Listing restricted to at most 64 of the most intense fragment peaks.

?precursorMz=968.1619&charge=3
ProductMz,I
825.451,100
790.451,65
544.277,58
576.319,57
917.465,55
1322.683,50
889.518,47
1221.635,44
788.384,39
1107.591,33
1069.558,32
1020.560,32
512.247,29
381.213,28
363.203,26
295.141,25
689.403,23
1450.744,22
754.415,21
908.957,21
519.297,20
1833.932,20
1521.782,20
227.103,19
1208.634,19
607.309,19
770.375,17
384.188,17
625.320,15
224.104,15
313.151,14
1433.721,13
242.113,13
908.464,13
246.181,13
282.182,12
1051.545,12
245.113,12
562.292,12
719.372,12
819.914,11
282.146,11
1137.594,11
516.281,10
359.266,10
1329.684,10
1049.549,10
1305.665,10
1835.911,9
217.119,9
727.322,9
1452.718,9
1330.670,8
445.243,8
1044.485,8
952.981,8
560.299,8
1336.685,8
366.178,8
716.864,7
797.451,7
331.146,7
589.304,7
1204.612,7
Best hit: [Acetyl]-TTPPSVYPLAPGSAAQTNSMVTLGC[Carbamidomethyl]LVK
Confidence: 75%
Lower-ranked matches: none
Neutral mass: 2901.464 Da
Assignments: 217.12 [a2] | 224.10 [internal PGS-H2O] | 227.10 [b2-H2O] | 242.11 [internal PGS] | 245.11 [b2] | 246.18 [y2] | 282.15 [internal PPS] | 282.18 [internal PLA] | 313.15 [internal APGS] | 331.15 [internal LGC[Carbamidomethyl]] | 359.27 [y3] | 381.21 [internal PPSV] | 384.19 [internal PGSAA] | 445.24 [internal YPLA] | 512.25 [internal PGSAAQ] | 519.30 [y4] | 544.28 [internal PPSVY] | 576.32 [y5] | 607.31 [b6-H2O] | 625.32 [b6] | 689.40 [y6] | 716.86 [y13-H2O(2+)] | 770.38 [b7-H2O] | 788.38 [b7] | 790.45 [y7] | 889.52 [y8] | 908.46 [y18-H2O(2+)] | 908.96 [y18-NH3(2+)] | 917.47 [y18(2+)] | 952.98 [y19(2+)] | 1020.56 [y9] | 1051.55 [b10-H2O] | 1069.56 [b10] | 1107.59 [y10] | 1204.61 [y11-NH3] | 1221.64 [y11] | 1305.67 [y12-NH3] | 1322.68 [y12] | 1329.68 [y26(2+)] | 1433.72 [y13-NH3] | 1450.74 [y13] | 1521.78 [y14] | 1833.93 [y18]

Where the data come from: Sample from Mus musculus. Digest: trypsin. MS2 spectra: HCD, acquired on Q Exactive HF.